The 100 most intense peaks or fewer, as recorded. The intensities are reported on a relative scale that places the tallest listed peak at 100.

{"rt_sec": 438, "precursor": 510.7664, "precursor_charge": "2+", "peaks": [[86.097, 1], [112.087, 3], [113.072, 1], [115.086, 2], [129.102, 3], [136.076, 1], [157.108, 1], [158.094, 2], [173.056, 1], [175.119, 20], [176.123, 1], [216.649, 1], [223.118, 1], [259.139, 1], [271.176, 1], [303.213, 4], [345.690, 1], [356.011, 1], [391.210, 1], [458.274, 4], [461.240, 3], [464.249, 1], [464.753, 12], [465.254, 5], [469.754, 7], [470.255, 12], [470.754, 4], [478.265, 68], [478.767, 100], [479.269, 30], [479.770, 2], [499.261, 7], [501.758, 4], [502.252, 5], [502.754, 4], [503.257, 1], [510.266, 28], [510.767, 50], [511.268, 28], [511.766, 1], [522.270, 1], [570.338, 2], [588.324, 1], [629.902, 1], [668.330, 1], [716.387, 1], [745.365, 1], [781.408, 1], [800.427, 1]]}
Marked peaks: {"478.77": "precursor-CH4SO++", "510.77": "precursor++", "479.27": "precursor-CH4SO++ isotope", "511.27": "precursor++ isotope", "175.12": "y_1", "499.26": "b_4", "502.25": "precursor-NH3++", "502.75": "precursor-NH3++ isotope", "501.76": "precursor-H2O++", "458.27": "y_4-CH4SO", "112.09": "immonium R-NH3", "158.09": "y_1-NH3", "479.77": "precursor-CH4SO++ 2nd isotope", "522.27": "y_4", "511.77": "precursor++ 2nd isotope", "157.11": "y_1-H2O", "176.12": "y_1 isotope", "745.37": "b_6", "800.43": "y_7-CH4SO", "503.26": "precursor-NH3++ 2nd isotope", "259.14": "y_2-NH3"}
Leading candidate: RVQDVM(ox)TR - 90%
Molecular formula: C40H73N15O14S
Precursor error: +0.0 ppm
Explained intensity: 62%
Bonds covered: 3 of 7
Protein match: Inosine-5'-monophosphate dehydrogenase (guaB, Q0RRL5)
Organism: Frankia alni
Neutral mass: 1019.518 Da
Residues whose order the peaks leave open: R1-D4, V5-M6

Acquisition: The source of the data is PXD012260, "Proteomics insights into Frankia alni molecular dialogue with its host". The sample under study is from Frankia alni ACN14a. Protein cleavage by trypsin. Spectra were acquired on Q Exactive.